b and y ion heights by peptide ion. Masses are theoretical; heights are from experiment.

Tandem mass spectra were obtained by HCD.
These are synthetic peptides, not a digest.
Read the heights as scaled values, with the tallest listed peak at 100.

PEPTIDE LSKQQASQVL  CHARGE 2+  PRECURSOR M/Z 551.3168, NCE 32
132.102: 39 = y1
201.123: 22 = b2
231.170: 67 = y2
328.690: 10 = b6(2+)
329.218: 4 = b3
359.229: 3 = y3
372.206: 18 = b7(2+)
436.235: 43 = b8(2+)
446.261: 4 = y4
457.277: 21 = b4
485.769: 16 = b9(2+)
585.336: 22 = b5
645.357: 3 = y6
656.373: 33 = b6
743.405: 28 = b7
871.463: 100 = b8
901.510: 15 = y8
970.532: 15 = b9
988.542: 21 = y9

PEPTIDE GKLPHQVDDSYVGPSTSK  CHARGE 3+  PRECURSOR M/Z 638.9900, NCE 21
495.754: 33 = b9(2+)
519.277: 17 = y5
576.299: 83 = y6
620.801: 67 = b11(2+)
670.336: 100 = b12(2+)
675.367: 50 = y7
698.846: 33 = b13(2+)
808.881: 33 = y15(2+)
865.423: 17 = y16(2+)

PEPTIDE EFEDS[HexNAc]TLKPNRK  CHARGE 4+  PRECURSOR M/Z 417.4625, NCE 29
147.113: 6 = y1
257.658: 9 = y4(2+)
277.118: 6 = b2
321.706: 12 = y5(2+)
378.248: 10 = y6(2+)
417.257: 10 = y3
428.772: 20 = y7(2+)
514.310: 100 = y4
642.405: 27 = y5
755.489: 8 = y6

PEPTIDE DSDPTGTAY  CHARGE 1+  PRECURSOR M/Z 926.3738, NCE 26
182.081: 2 = y1
253.118: 2 = y2
318.093: 7 = b3
354.166: 2 = y3
411.187: 3 = y4
415.146: 7 = b4
516.194: 14 = b5
573.215: 14 = b6
609.288: 96 = y6
674.263: 100 = b7
724.315: 12 = y7
745.300: 99 = b8

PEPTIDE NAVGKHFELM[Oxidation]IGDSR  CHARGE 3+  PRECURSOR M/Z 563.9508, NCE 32
175.119: 7 = y1
186.087: 44 = b2
262.151: 100 = y2
285.156: 17 = b3
347.663: 2 = y6(2+)
377.178: 3 = y3
434.199: 40 = y4
442.225: 7 = b8(2+)
498.767: 3 = b9(2+)
547.283: 45 = y5
572.284: 3 = b10(2+)
610.790: 34 = y10(2+)
674.838: 3 = y11(2+)
694.319: 21 = y6
703.348: 39 = y12(2+)
752.882: 40 = y13(2+)
758.367: 4 = b14(2+)
788.401: 7 = y14(2+)
807.403: 15 = y7
883.442: 3 = b8
936.445: 18 = y8
1083.514: 18 = y9
1220.573: 6 = y10

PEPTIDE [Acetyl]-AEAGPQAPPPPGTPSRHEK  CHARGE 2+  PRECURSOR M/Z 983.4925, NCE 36
243.098: 25 = b2
276.155: 1 = y2
314.135: 45 = b3
371.156: 68 = b4
413.214: 4 = y3
468.209: 2 = b5
504.765: 13 = y9(2+)
553.291: 41 = y10(2+)
569.315: 2 = y4
596.267: 9 = b6
601.817: 27 = y11(2+)
650.344: 29 = y12(2+)
656.347: 1 = y5
667.305: 19 = b7
753.400: 14 = y6
798.418: 1 = y15(2+)
854.448: 3 = y7
911.469: 5 = y8
1008.522: 21 = y9
1105.575: 34 = y10
1202.628: 37 = y11
1299.680: 100 = y12
1370.718: 11 = y13
1498.776: 1 = y14
1595.829: 2 = y15
1652.850: 1 = y16

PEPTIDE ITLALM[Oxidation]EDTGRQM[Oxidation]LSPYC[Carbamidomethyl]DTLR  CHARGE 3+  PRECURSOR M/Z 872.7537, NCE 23
215.139: 14 = b2
399.260: 43 = b4
462.716: 14 = y7(2+)
746.860: 29 = b13(2+)
803.402: 14 = b14(2+)
846.918: 29 = b15(2+)
857.406: 29 = y14(2+)
914.919: 29 = y15(2+)
924.424: 57 = y7
979.441: 43 = y16(2+)
1011.456: 29 = y8
1052.958: 100 = y17(2+)
1109.500: 100 = y18(2+)
1145.019: 86 = y19(2+)
1201.561: 57 = y20(2+)

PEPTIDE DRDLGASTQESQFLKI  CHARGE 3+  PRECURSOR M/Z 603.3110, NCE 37
132.102: 17 = y1
260.197: 94 = y2
272.135: 5 = b2
279.138: 2 = b5(2+)
314.656: 6 = b6(2+)
358.172: 3 = b7(2+)
373.281: 18 = y3
387.162: 18 = b3
408.696: 1 = b8(2+)
472.725: 2 = b9(2+)
500.246: 15 = b4
520.349: 17 = y4
537.247: 8 = b10(2+)
557.268: 61 = b5
628.305: 100 = b6
648.408: 4 = y5
715.337: 45 = b7
718.326: 4 = b13(2+)
735.440: 20 = y6
816.385: 18 = b8
864.483: 19 = y7
944.443: 13 = b9
992.541: 6 = y8
1073.486: 6 = b10
1093.589: 2 = y9
1160.518: 3 = b11
1288.576: 4 = b12

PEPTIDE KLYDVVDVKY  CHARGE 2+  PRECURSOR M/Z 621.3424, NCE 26
182.081: 8 = y1
242.186: 11 = b2
310.176: 36 = y2
405.250: 7 = b3
409.245: 57 = y3
520.277: 12 = b4
524.271: 9 = y4
530.805: 5 = b9(2+)
619.345: 13 = b5
623.340: 8 = y5
718.413: 17 = b6
722.408: 9 = y6
833.440: 99 = b7
837.435: 12 = y7
932.509: 100 = b8
1000.499: 46 = y8
1060.604: 9 = b9
1113.583: 28 = y9

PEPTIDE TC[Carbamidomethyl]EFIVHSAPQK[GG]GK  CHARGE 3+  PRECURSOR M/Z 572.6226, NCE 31
147.113: 3 = y1
204.134: 8 = y2
262.086: 39 = b2
336.195: 14 = y5(2+)
391.128: 10 = b3
444.208: 3 = b7(2+)
446.272: 9 = y3
483.759: 35 = y8(2+)
487.724: 5 = b8(2+)
523.242: 2 = b9(2+)
533.294: 24 = y9(2+)
538.197: 5 = b4
574.331: 4 = y4
589.836: 16 = y10(2+)
651.281: 3 = b5
663.370: 46 = y11(2+)
671.383: 61 = y5
727.891: 100 = y12(2+)
742.421: 20 = y6
807.906: 38 = y13(2+)
829.453: 41 = y7
966.512: 26 = y8
1045.477: 1 = b9
1065.580: 10 = y9
1178.664: 2 = y10

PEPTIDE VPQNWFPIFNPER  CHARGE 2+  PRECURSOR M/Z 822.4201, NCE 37
175.119: 13 = y1
197.128: 7 = b2
325.187: 3 = b3
401.214: 13 = y3
436.735: 2 = y7(2+)
439.230: 6 = b4
515.257: 7 = y4
625.309: 3 = b5
662.326: 10 = y5
775.410: 5 = y6
872.462: 100 = y7
1019.531: 38 = y8
1205.610: 19 = y9
1319.653: 21 = y10
1447.712: 8 = y11
1544.765: 1 = y12

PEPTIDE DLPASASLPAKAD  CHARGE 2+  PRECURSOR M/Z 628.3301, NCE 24
205.082: 2 = y2
229.118: 6 = b2
326.171: 3 = b3
333.177: 2 = y3
397.208: 2 = b4
484.240: 2 = b5
501.267: 19 = y5
514.275: 100 = y11(2+)
614.351: 3 = y6
642.309: 2 = b7
701.383: 7 = y7
755.393: 2 = b8
772.420: 4 = y8
859.452: 8 = y9
930.489: 3 = y10
1027.542: 10 = y11

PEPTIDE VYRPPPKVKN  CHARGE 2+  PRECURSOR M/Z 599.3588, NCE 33
133.061: 3 = y1
261.156: 76 = y2
263.139: 5 = b2
307.176: 10 = b5(2+)
355.703: 5 = b6(2+)
360.224: 16 = y3
419.240: 72 = b3
419.750: 18 = b7(2+)
468.293: 2 = y8(2+)
469.285: 47 = b8(2+)
516.293: 5 = b4
533.332: 93 = b9(2+)
549.825: 3 = y9(2+)
585.372: 4 = y5
682.425: 5 = y6
779.477: 31 = y7
838.493: 69 = b7
935.578: 5 = y8
937.562: 100 = b8